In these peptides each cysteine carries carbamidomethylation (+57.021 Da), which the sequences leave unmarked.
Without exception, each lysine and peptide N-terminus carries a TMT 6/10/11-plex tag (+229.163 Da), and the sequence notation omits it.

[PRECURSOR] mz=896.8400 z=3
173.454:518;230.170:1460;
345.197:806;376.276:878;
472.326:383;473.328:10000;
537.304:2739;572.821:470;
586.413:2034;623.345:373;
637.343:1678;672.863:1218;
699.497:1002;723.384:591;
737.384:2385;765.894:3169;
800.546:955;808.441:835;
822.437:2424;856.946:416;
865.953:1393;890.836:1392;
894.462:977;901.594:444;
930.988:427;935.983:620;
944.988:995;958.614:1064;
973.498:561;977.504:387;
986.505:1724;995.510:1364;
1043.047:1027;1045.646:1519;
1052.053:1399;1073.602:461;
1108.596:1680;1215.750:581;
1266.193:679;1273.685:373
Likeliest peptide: DQQKDAEAEGLSGTTLLPK (99%)
Molecular formula: C108[13C]12H201N26[15N]3O39; Theoretical neutral mass: 2687.4950 Da; Share of listed intensity explained: 91%; Backbone bonds with an ion: 15 of 18; Protein's organism: Homo sapiens; Neutral mass: 2687.498 Da; Order taken from the database: Q2-D5
Fragment assignments:
tag ion 230.170
b1 345.197
y1 376.276
y2 473.328
b5++ 537.304
b6++ 572.821
y3 586.413
b7++ 637.343
b8++ 672.863
y4 699.497
b9++ 737.384
b10++ 765.894
y5 800.546
b11++ 822.437
b12-H2O++ 856.946
b12++ 865.953
precursor-H2O+++ 890.836
b13++ 894.462
y6 901.594
b14-H2O++ 935.983
b14++ 944.988
y7 958.614
b15-H2O++ 986.505
b15++ 995.510
b16-H2O++ 1043.047
y8 1045.646
b16++ 1052.053
b5 1073.602
b17++ 1108.596
y10 1215.750
b7 1273.685

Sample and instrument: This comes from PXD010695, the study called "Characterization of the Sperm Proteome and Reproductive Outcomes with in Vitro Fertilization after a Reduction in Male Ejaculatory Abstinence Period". This one is from Homo sapiens. Sample conditions: material: sperm from semen; clinical group: normal. Digestion protease: trypsin. Fragmentation: HCD; instrument: Orbitrap Fusion.